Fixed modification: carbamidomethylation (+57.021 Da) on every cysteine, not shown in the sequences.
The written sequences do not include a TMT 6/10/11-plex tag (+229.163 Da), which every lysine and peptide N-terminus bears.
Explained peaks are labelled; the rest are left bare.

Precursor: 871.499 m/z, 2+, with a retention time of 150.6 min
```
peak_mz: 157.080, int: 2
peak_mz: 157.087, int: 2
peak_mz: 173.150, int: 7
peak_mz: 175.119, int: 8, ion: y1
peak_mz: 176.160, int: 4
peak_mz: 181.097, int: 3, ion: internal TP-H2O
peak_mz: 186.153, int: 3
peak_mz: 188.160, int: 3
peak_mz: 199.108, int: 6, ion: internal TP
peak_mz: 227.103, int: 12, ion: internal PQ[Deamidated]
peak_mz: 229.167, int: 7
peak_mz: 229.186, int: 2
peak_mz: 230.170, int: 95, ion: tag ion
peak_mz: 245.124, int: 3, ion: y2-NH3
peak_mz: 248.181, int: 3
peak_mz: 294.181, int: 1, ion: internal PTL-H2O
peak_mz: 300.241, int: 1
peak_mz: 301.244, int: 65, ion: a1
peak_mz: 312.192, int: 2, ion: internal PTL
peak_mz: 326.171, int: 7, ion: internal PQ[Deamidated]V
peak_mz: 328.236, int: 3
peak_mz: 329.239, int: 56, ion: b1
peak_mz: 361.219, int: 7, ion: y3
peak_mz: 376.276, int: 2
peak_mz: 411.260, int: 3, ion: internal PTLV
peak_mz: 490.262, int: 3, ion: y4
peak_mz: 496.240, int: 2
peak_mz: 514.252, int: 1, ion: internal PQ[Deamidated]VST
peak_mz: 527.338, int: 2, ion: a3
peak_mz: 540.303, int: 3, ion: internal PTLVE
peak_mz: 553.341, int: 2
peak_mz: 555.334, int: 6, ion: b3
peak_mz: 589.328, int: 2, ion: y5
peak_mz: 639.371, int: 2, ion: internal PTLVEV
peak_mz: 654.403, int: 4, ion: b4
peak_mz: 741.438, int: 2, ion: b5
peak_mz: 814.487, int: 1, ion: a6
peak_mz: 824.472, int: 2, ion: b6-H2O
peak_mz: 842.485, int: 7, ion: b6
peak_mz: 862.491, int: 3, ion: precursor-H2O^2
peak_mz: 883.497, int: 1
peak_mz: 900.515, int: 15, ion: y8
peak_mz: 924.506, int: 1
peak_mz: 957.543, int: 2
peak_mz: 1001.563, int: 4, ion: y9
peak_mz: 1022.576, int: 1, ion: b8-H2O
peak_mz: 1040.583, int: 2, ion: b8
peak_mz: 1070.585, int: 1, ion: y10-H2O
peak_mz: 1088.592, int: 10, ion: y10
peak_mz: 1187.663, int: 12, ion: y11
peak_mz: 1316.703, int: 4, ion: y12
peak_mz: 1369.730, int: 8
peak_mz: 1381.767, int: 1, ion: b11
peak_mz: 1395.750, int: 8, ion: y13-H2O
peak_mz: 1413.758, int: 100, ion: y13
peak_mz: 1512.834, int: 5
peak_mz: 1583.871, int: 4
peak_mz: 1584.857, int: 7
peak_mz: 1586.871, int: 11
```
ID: VPQ[Deamidated]VSTPTLVEVSR
Probability: 99%
PTMs: deamidation on Q3
Monoisotopic mass: 1740.9825 Da
Share of listed intensity explained: 85%

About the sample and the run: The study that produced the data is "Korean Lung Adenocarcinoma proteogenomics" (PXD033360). The sample was obtained from Homo sapiens. Recorded for this sample: material: lung tissue; clinical group: never-smoker lung adenocarcinoma without EGFR or ALK alteration; extract: tryptic peptides, high-pH reversed-phase fraction, global proteome; fraction: 15. The proteins were cleaved with trypsin. For these measurements the instrument was Q Exactive and fragmentation was done by HCD.